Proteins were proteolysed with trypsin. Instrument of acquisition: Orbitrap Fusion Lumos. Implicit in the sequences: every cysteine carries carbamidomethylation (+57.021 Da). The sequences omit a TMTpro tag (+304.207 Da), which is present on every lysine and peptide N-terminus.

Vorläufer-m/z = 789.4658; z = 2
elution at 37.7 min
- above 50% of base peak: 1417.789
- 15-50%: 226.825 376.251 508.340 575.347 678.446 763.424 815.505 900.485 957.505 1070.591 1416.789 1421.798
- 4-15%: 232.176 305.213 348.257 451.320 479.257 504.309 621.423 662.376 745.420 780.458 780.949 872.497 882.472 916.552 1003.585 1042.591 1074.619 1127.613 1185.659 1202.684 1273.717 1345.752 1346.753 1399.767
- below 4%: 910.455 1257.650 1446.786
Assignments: {"305.213": "cleaved tag", "348.257": "a1", "376.251": "b1", "451.320": "y1", "479.257": "b7^2", "504.309": "b2", "508.340": "y2", "575.347": "b3", "621.423": "y3", "662.376": "b4", "678.446": "y4", "745.420": "b5-H2O", "763.424": "b5", "780.458": "precursor-H2O^2", "780.949": "precursor-NH3^2", "815.505": "y5", "882.472": "b6-H2O", "900.485": "b6", "916.552": "y6", "957.505": "b7", "1003.585": "y7", "1042.591": "a8", "1070.591": "b8", "1074.619": "y8", "1127.613": "b9", "1185.659": "y9-NH3", "1202.684": "y9"}
Proposed peptide: AQASTHGIGK - 0.99
Molecular formula: C56[13C]14H118N16[15N]4O20
Theoretical neutral mass: 1576.9182 Da
Error: -0.8 ppm
Matched intensity: 60%
Neutral mass: 1576.917 Da